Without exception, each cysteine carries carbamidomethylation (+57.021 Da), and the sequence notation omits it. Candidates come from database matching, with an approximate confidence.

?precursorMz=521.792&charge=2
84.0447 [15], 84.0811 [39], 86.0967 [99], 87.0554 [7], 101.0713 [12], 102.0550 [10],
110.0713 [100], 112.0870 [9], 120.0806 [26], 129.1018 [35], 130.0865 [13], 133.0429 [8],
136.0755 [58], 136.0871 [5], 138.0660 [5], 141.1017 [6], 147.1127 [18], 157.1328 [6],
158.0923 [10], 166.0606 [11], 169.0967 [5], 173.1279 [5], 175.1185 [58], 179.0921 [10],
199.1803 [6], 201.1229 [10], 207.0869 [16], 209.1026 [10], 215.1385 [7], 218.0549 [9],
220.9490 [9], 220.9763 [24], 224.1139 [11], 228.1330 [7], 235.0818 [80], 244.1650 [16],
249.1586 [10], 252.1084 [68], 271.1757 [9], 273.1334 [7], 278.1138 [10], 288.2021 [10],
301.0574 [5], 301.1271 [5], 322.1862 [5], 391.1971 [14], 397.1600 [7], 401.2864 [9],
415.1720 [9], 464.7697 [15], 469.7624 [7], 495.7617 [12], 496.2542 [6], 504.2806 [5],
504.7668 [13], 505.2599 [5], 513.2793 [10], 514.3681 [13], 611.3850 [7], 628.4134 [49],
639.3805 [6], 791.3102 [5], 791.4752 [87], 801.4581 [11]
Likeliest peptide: NHYNLILR 99%
Monoisotopic mass: 1041.5720 Da | Explained intensity: 65% | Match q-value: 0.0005 | Source protein: Eukaryotic translation initiation factor 3 subunit A (PF3D7_1212700, Q8I5S6) | Residues: 203-210 | Taxon: Plasmodium falciparum | Observed mass: 1041.569 Da | Residues whose order the peaks leave open: none
Ions assigned:
84.0447 [15] = unassigned, 84.0811 [39] = unassigned, 86.0967 [99] = imm(L/I), 87.0554 [7] = a1, 101.0713 [12] = unassigned, 102.0550 [10] = unassigned,
110.0713 [100] = imm(H), 112.0870 [9] = imm(R-17), 120.0806 [26] = unassigned, 129.1018 [35] = unassigned, 130.0865 [13] = unassigned, 133.0429 [8] = unassigned,
136.0755 [58] = imm(Y), 136.0871 [5] = unassigned, 138.0660 [5] = unassigned, 141.1017 [6] = unassigned, 147.1127 [18] = unassigned, 157.1328 [6] = unassigned,
158.0923 [10] = y1-17, 166.0606 [11] = unassigned, 169.0967 [5] = unassigned, 173.1279 [5] = unassigned, 175.1185 [58] = y1, 179.0921 [10] = unassigned,
199.1803 [6] = unassigned, 201.1229 [10] = unassigned, 207.0869 [16] = unassigned, 209.1026 [10] = unassigned, 215.1385 [7] = unassigned, 218.0549 [9] = unassigned,
220.9490 [9] = unassigned, 220.9763 [24] = unassigned, 224.1139 [11] = a2, 228.1330 [7] = int NL, 235.0818 [80] = b2-17, 244.1650 [16] = unassigned,
249.1586 [10] = unassigned, 252.1084 [68] = b2, 271.1757 [9] = y2-17, 273.1334 [7] = int HY-28, 278.1138 [10] = int YN, 288.2021 [10] = y2,
301.0574 [5] = unassigned, 301.1271 [5] = int HY, 322.1862 [5] = unassigned, 391.1971 [14] = int YNL, 397.1600 [7] = b3-18, 401.2864 [9] = y3,
415.1720 [9] = b3, 464.7697 [15] = y7(2+), 469.7624 [7] = unassigned, 495.7617 [12] = unassigned, 496.2542 [6] = unassigned, 504.2806 [5] = int YNLI,
504.7668 [13] = unassigned, 505.2599 [5] = unassigned, 513.2793 [10] = prec-17(2+), 514.3681 [13] = y4, 611.3850 [7] = y5-17, 628.4134 [49] = y5,
639.3805 [6] = unassigned, 791.3102 [5] = unassigned, 791.4752 [87] = y6, 801.4581 [11] = unassigned

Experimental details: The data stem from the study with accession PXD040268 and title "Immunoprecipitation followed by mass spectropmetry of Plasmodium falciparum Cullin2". Source organism: Plasmodium falciparum 3D7. Experimental condition: material: asexual blood-stage parasites (saponin-isolated); genotype: PfCullin-2-cDDHA knock-in (HA-tagged); treatment: bait PfCullin-2-HA; extract: anti-HA immunoprecipitate. Proteins were digested with trypsin. MS instrument: Q Exactive HF | fragmentation: HCD.